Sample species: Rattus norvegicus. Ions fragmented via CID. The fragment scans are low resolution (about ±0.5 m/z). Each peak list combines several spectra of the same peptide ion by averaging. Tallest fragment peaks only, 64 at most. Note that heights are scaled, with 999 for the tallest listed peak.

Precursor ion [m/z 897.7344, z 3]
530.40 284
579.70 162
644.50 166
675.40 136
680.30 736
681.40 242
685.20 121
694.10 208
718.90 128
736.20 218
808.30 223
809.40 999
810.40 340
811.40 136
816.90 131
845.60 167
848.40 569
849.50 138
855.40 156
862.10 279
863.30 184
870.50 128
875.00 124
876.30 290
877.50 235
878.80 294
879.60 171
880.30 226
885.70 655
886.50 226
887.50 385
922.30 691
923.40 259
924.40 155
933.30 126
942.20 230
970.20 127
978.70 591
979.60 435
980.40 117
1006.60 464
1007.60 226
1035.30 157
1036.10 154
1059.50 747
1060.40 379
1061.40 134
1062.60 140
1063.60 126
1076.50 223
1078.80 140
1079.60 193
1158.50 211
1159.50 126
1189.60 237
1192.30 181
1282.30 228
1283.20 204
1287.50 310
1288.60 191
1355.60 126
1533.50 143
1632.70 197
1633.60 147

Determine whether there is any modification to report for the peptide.
Modified: yes (carbamidomethylation on C21 and carbamidomethylation on C22).

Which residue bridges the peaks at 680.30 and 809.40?
The gap equals 129.10 and corresponds to glutamate (E), which has a residue mass of 129.04.

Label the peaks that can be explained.
y11++ or b13-H2O++ 644.50
y6+ 680.30
y6+ 13C 681.40
y12++ or b14-H2O++ 694.10
b7+ or y13-NH3++ 736.20
y7+ 809.40
y7+ 13C 810.40
b16++ 816.90
y24+++ 855.40
b17++ 885.70
y8+ 922.30
y8+ 13C 923.40
b18++ 942.20
y18++ 978.70
b19++ 1006.60
b20++ or y19++ 1035.30
y9+ 1059.50
y9+ 13C 1060.40
b10+ 1076.50
y10+ 1158.50
y10+ 13C 1159.50
y24++ 1282.30
y11+ 1287.50
y11+ 13C 1288.60
b16+ 1632.70
b16+ 13C 1633.60

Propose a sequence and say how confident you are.
KGEGYSNPNEGATVEVHLEGC(+57.02)C(+57.02)AGR (prob. 99%)

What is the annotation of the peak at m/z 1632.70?
m/z 1632.70 is identified as b16+, representing the first 16 residues (KGEGYSNPNEGATVEV), charge 1+.